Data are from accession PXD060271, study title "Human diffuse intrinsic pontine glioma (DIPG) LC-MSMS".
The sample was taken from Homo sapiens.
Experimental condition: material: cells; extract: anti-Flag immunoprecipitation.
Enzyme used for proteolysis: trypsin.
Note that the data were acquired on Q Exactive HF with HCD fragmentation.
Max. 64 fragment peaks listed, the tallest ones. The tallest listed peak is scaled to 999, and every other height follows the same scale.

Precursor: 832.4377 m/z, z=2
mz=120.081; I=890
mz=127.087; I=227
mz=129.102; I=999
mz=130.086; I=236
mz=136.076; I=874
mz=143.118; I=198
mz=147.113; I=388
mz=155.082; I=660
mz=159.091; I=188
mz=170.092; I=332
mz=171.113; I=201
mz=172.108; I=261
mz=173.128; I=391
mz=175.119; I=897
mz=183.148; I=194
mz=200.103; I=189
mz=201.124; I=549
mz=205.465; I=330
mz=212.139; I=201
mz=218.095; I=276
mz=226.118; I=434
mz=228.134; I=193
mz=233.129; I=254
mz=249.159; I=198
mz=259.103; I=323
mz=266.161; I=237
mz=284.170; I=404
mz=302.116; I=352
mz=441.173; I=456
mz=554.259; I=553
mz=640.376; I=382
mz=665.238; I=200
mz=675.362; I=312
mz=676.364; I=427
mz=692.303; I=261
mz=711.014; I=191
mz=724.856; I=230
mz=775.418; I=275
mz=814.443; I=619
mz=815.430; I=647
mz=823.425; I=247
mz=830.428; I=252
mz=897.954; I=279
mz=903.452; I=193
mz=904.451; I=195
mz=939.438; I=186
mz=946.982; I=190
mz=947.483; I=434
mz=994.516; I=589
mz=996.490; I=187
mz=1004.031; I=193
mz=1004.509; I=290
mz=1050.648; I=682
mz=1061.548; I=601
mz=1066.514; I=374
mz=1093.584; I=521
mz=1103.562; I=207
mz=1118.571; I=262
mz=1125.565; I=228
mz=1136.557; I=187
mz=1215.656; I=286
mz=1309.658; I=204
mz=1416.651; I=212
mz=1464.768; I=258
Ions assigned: y1 +K = 147.11, y2 +H = 284.17, y5 +FML = 675.36, y8 +YGV = 994.52, y9 +V = 1093.58, y13 = 1464.77, b2 +QA = 200.10, b11 = 1136.56, y1-H2O = 129.10, y1-NH3 = 130.09, y2-H2O = 266.16, b5-NH3 = 441.17, b6-NH3 = 554.26, b11-H2O = 1118.57, a2 = 172.11, precursor-H2O^2 = 823.43, internal SGN = 259.10, imm F = 120.08, imm Y = 136.08
Call: QASGNIVYGVFMLHK (confidence 0.99)
Mods: none; Theoretical neutral mass: 1662.8552 Da; Mass error: +3.4 ppm; Explained intensity: 36%; Cleavages seen: 7 of 14